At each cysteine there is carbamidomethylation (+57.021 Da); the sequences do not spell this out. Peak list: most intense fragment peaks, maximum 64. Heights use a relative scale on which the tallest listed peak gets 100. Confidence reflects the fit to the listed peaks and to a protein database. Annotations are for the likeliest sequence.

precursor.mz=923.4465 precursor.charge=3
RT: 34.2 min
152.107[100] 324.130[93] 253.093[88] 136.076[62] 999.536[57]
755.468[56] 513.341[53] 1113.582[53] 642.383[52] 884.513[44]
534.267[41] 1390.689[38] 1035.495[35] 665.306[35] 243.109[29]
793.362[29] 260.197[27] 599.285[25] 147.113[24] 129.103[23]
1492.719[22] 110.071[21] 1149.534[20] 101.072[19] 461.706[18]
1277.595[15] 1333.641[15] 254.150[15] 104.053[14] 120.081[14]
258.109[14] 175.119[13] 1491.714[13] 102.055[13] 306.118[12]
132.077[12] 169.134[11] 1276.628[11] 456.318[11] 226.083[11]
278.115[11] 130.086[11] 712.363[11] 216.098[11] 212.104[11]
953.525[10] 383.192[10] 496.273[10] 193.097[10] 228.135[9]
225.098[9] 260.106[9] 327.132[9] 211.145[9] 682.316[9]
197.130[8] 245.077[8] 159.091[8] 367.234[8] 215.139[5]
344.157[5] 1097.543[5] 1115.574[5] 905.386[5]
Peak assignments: 147.113 is y1 +K, 260.197 is y2 +L, 456.318 is y3 +K(cr), 513.341 is y4 +G, 642.383 is y5 +E, 755.468 is y6 +I, 884.513 is y7 +E, 999.536 is y8 +D, 1113.582 is y9 +N, 1390.689 is y12 +GGY, 253.093 is b2 +DH, 324.130 is b3 +A, 534.267 is b5 +PL, 665.306 is b6 +M, 793.362 is b7 +Q, 461.706 is b8^2 +E, 1035.495 is b9 +I, 1149.534 is b10 +N, 1277.595 is b11 +Q, 129.103 is y1-18, 130.086 is y1-17, 306.118 is b3-18, 905.386 is b8-17, 225.098 is a2, 211.145 is int(PL), 216.098 is int(TGG), 228.135 is int(IN), 243.109 is int(NQ), 245.077 is int(DE), 254.150 is int(GK(cr)), 258.109 is int(QE), 260.106 is int(MQ), 278.115 is int(YN), 344.157 is int(NQT), 367.234 is int(GK(cr)L), 383.192 is int(EGK(cr)), 496.273 is int(IEGK(cr)), 599.285 is int(PLMQE), 101.072 is imm(Q), 102.055 is imm(E), 104.053 is imm(M), 110.071 is imm(H), 136.076 is imm(Y)
Call: DHAPLMQEINQTGGYNDEIEGK(cr)LK
Probability: 0.99
Runners-up: none found
Molecular formula: C119H186N32O42S | Calculated monoisotopic mass: 2767.3123 Da | Mass error: +1.9 ppm | Bond coverage: 19 of 23 | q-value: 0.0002 | From protein: ATP synthase subunit alpha (atpA, P0ABB2) | Precursor neutral mass: 2767.318 Da | Stretches of unproven order: D1-H2, P4-L5, G13-Y15

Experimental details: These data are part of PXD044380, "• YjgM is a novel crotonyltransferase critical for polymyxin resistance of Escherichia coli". Derived from Escherichia coli. Enzyme used for proteolysis: trypsin. Instrument used: Q Exactive. Fragmentation used: HCD.